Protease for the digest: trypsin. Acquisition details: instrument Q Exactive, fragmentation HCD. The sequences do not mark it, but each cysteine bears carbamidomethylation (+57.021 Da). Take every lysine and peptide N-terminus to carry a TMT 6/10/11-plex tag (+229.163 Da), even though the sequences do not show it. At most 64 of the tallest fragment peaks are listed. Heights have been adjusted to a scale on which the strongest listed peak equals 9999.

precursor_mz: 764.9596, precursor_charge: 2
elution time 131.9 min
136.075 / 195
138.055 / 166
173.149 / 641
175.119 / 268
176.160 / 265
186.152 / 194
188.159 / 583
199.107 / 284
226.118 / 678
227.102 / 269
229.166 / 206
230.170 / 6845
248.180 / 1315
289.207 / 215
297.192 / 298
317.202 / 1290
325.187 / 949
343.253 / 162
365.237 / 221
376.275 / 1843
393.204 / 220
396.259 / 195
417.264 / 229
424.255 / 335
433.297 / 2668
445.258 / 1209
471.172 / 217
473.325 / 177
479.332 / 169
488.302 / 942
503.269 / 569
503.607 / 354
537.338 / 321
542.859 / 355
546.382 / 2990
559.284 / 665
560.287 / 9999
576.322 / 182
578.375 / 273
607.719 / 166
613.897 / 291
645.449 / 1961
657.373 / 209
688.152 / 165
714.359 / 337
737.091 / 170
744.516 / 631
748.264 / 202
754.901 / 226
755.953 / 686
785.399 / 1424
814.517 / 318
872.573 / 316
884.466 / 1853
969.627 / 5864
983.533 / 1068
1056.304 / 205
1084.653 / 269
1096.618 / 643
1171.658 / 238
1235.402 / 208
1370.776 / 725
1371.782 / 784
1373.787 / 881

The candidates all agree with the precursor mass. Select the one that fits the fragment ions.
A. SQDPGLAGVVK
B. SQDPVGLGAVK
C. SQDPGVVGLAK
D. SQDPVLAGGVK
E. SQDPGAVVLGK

E, sequence SQDPGAVVLGK. Matched b and y ions stand at 8 for A, 9 for B, 8 for C, 7 for D and 16 for E.

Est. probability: 99%
Peak labels:
| m/z | ion |
|---|---|
| 226.118 | PGA internal |
| 230.170 | tag ion |
| 289.207 | a1 |
| 317.202 | b1 |
| 325.187 | PGAV internal |
| 376.275 | y1 |
| 417.264 | a2 |
| 424.255 | PGAVV internal |
| 433.297 | y2 |
| 445.258 | b2 |
| 537.338 | PGAVVL internal |
| 546.382 | y3 |
| 560.287 | b3 |
| 645.449 | y4 |
| 714.359 | b5 |
| 744.516 | y5 |
| 755.953 | prec-H2O 2+ |
| 785.399 | b6 |
| 872.573 | y7 |
| 884.466 | b7 |
| 969.627 | y8 |
| 983.533 | b8 |
| 1084.653 | y9 |
| 1096.618 | b9 |